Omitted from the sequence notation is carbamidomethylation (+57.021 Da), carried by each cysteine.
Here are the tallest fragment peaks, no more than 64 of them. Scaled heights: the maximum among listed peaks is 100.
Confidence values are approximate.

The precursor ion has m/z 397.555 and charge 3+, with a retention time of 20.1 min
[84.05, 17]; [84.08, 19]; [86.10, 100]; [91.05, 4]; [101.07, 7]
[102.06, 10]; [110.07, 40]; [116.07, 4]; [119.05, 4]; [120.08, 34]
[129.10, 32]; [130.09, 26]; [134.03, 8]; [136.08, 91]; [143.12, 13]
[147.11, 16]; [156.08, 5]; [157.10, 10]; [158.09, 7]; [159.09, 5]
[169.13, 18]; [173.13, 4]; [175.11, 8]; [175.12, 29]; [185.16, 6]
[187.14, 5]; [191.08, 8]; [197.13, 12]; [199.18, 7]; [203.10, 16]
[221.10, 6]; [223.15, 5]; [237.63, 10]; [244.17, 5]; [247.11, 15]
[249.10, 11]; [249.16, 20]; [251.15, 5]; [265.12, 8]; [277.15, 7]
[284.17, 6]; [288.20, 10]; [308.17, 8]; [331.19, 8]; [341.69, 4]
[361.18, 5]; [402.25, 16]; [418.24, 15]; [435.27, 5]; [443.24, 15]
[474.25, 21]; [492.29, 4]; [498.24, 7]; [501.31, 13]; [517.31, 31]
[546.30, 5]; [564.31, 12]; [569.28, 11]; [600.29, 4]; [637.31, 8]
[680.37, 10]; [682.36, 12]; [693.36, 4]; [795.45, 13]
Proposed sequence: GIHIAVGQMHK (0.98)
Modifications: none
Molecular formula: C52H87N17O13S
Calculated mass: 1189.6390 Da
Cleavages seen: 5 of 10
Precursor neutral mass: 1189.643 Da
Stretches of unproven order: G1-H3, I4-A5, G7-M9
Annotation: 84.05 is Q-NH3 immonium; 84.08 is K-NH3 immonium; 86.10 is L/I immonium; 101.07 is Q immonium; 110.07 is H immonium; 129.10 is y1-H2O; 130.09 is y1-NH3; 143.12 is a2; 147.11 is y1; 284.17 is y2; 308.17 is b3; 435.27 is int(IHIA); 492.29 is b5; 600.29 is y5

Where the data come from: The peptides come from proteins digested with trypsin. Fragmentation technique: HCD.